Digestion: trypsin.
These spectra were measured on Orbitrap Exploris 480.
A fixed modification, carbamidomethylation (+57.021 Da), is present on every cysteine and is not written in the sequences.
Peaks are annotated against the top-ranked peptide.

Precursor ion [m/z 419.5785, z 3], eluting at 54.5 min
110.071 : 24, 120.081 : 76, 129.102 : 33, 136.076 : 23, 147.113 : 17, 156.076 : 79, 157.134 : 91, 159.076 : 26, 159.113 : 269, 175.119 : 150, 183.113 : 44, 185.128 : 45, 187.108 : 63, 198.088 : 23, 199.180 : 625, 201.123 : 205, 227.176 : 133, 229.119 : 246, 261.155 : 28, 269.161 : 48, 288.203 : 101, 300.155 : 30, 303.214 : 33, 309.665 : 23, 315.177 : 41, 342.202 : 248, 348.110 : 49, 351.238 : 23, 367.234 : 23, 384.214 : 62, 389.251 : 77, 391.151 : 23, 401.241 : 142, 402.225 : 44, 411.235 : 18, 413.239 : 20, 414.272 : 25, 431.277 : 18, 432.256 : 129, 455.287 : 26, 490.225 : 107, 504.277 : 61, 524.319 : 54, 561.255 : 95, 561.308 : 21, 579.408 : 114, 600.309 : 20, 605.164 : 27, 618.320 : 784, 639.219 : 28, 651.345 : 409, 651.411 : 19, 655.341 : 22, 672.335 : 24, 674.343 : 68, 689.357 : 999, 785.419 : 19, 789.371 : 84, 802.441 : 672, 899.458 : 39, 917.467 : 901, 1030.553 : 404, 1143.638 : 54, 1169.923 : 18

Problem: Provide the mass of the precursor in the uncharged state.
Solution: M = (m/z − 1.00728) × 3 = 1255.714 Da.

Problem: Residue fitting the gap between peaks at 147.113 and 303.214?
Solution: Gap: 156.101 | Match: arginine (R) | Residue mass: 156.101

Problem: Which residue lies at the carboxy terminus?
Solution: It is lysine (K).

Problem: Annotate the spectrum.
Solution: 129.102 is y1-H2O, 147.113 is y1, 157.134 is int(LA-CO), 185.128 is int(LA), 199.180 is a2, 201.123 is int(LD-CO), 227.176 is b2, 229.119 is int(LD), 300.155 is int(DLA), 303.214 is y2, 309.665 is y5^2+, 342.202 is int(ILD), 413.239 is int(LDLA), 432.256 is y3, 455.287 is b4, 600.309 is y5-H2O, 618.320 is y5, 672.335 is y6-NH3, 689.357 is y6, 785.419 is y7-NH3, 802.441 is y7, 899.458 is y8-H2O, 917.467 is y8, 1030.553 is y9, 1143.638 is y10

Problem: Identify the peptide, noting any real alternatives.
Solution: IILDLAGEERK (99%)

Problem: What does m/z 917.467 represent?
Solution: m/z 917.467 is y8: the last 8 residues (DLAGEERK), charge 1+.

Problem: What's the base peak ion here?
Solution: The m/z 689.357 peak is y6, meaning the last 6 residues (AGEERK), charge 1+.